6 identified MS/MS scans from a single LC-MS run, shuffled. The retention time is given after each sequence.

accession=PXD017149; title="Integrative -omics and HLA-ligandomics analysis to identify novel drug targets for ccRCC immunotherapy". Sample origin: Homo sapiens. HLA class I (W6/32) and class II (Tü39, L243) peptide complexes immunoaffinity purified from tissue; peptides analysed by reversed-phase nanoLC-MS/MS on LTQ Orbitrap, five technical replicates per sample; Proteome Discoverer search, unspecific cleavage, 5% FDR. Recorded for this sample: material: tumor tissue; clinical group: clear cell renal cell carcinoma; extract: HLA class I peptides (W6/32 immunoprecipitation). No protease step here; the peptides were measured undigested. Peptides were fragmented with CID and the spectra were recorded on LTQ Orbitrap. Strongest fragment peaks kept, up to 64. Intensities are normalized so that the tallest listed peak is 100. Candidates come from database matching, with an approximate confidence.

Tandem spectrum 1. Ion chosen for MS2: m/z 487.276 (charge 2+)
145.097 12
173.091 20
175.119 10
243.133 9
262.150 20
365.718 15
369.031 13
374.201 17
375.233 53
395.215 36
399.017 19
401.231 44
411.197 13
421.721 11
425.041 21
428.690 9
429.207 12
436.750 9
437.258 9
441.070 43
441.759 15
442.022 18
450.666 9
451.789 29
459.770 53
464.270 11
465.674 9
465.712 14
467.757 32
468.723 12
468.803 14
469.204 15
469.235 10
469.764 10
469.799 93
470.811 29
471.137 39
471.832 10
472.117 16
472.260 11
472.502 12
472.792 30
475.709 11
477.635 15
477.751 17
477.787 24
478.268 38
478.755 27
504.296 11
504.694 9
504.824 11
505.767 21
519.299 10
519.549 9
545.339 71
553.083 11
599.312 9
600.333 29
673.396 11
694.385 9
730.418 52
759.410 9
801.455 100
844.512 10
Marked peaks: a2 at 145.097, b2 at 173.091, y1 at 175.119, y2 at 262.150, y3 at 375.233, y8 2+ at 401.231, b5-H2O at 411.197, b5 at 429.207, y9 2+ at 436.750, b6-NH3 at 469.204, precursor-H2O 2+ at 478.268, precursor-NH3 2+ at 478.755, y5 at 545.339, b7 at 599.312, y6 at 673.396, b8-H2O at 694.385, y7 at 730.418, y8 at 801.455
Best match: TAAGQGILSR
Confidence: confident
Elution time: 39.2 minutes

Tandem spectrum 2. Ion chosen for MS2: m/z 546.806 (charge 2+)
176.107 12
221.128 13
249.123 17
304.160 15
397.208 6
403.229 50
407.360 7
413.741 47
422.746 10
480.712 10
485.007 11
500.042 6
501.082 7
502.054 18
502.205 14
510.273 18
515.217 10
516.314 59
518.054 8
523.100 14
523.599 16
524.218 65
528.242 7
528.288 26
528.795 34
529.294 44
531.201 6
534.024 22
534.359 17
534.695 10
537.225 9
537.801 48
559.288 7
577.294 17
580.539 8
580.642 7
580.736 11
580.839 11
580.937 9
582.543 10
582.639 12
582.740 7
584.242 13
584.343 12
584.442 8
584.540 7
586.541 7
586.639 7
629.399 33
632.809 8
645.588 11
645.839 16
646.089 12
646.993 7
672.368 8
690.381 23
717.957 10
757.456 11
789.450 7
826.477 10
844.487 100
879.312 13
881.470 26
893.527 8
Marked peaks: a2 at 221.128, b2 at 249.123, y2 at 304.160, y3 at 403.229, y7-H2O 2+ at 413.741, y7 2+ at 422.746, y4 at 516.314, precursor-H2O 2+ at 537.801, b5-H2O at 559.288, b5 at 577.294, y5 at 629.399, b6-H2O at 672.368, b6 at 690.381, y6 at 757.456, b7 at 789.450, y7-H2O at 826.477, y7 at 844.487
Best match: FTSQLIVER
Confidence: confident
Elution time: 54.3 minutes

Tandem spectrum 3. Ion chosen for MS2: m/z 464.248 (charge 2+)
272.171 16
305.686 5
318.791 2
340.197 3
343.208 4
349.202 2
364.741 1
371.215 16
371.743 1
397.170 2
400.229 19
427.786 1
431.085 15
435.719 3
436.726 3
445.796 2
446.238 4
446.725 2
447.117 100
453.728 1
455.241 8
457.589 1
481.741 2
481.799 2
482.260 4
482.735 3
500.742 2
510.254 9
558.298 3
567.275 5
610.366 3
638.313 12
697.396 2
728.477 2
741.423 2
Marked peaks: y2 at 272.171, y3 at 343.208, y7 2+ at 371.215, b4-H2O at 397.170, y4 at 400.229, precursor-H2O 2+ at 455.241, b5-H2O at 510.254, b6-H2O at 567.275, b7-H2O at 638.313, y7 at 741.423
Best match: DALDLGAPR
Confidence: confident
Elution time: 36.7 minutes

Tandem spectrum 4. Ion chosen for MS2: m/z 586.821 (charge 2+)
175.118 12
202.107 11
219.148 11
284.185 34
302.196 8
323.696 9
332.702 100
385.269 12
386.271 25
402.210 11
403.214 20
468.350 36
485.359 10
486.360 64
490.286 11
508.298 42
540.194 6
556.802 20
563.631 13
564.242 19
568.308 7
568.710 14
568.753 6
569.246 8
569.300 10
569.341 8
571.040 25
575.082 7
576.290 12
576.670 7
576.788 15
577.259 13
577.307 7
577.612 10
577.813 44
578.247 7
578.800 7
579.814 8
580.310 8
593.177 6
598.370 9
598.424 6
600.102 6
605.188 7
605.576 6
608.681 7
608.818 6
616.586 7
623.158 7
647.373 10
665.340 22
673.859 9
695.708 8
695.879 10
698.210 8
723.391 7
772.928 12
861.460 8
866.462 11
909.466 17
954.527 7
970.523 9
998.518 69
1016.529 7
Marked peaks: y1 at 175.118, a2 at 219.148, y5 2+ at 332.702, y4-H2O at 490.286, y4 at 508.298, precursor-H2O 2+ at 577.813, y5-NH3 at 647.373, b5 at 665.340, b7 at 861.460, y7-NH3 at 909.466, a8 at 970.523, b8 at 998.518
Best match: FVFDRPVHR
Confidence: confident
Elution time: 41.6 minutes

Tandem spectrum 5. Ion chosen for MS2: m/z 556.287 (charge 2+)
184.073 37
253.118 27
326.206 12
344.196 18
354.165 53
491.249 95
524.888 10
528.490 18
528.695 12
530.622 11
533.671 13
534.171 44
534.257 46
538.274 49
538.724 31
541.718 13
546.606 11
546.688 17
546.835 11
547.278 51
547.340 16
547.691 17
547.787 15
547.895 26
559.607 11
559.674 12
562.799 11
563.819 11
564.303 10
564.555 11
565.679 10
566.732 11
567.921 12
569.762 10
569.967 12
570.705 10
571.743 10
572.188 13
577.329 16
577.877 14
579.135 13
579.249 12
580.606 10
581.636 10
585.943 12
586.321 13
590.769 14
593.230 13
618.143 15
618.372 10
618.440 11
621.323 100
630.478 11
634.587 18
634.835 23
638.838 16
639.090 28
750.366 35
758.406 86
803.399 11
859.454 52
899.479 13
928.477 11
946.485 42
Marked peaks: y2 at 253.118, b3-H2O at 344.196, y3 at 354.165, b4 at 491.249, precursor-H2O 2+ at 547.278, y5 at 564.303, y6 at 621.323, y7 at 750.366, b7 at 758.406, b8 at 859.454, b9-H2O at 928.477, b9 at 946.485
Best match: FTIEGPLTSF
Confidence: confident
Elution time: 91.8 minutes

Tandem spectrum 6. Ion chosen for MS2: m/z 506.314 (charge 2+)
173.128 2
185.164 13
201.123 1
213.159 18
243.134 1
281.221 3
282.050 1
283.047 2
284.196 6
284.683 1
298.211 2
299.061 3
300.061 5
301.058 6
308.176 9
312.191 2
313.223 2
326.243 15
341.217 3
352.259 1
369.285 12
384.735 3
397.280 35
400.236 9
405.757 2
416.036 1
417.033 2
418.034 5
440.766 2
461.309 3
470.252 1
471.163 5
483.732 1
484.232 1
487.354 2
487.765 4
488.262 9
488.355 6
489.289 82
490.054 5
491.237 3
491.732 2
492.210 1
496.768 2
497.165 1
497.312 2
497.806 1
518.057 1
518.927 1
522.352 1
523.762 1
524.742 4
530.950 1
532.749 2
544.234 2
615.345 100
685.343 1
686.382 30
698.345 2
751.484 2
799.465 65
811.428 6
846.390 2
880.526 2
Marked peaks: a2 at 185.164, b2 at 213.159, y2-H2O at 243.134, internal VLA at 284.196, y5 2+ at 308.176, b3 at 326.243, a4 at 369.285, b4 at 397.280, y7 2+ at 400.236, b8 2+ at 440.766, precursor-H2O 2+ at 497.312, y5 at 615.345, y6 at 686.382, b7 at 751.484, y7 at 799.465, b8 at 880.526
Best match: LVLAPTREL
Confidence: confident
Elution time: 61.0 minutes